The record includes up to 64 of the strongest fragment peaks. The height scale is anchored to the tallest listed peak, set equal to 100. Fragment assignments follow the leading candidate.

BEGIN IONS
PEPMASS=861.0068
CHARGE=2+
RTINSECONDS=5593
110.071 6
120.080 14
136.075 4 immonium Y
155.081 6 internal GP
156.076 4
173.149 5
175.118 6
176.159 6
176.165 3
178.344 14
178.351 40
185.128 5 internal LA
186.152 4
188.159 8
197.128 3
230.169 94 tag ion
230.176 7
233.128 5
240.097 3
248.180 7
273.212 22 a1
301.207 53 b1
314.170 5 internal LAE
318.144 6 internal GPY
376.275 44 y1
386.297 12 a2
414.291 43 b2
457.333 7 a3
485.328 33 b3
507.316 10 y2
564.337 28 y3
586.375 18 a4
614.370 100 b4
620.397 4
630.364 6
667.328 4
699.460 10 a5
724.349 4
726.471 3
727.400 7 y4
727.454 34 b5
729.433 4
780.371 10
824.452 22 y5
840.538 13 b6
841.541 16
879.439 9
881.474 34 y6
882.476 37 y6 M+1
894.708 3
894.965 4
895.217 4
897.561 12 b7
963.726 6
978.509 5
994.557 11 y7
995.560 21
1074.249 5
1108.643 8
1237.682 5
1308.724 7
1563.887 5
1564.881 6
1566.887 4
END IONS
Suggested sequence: [TMT6plex]-ALAEILGPYGMK[TMT6plex] (prob. 65%) / [TMT6plex]-ALAELLGPYGMK[TMT6plex] (prob. 35%)
I/L variants: identical fragment masses.
Neutral mass: 1719.999 Da

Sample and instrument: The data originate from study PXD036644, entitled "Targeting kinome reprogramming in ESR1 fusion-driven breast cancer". Organisms in this study: Homo sapiens and Mus musculus. The sample: material: patient-derived xenograft tumor; clinical group: ER-positive breast cancer; fraction: 04. Proteins were digested with trypsin. MS2 spectra: HCD, acquired on LTQ Orbitrap.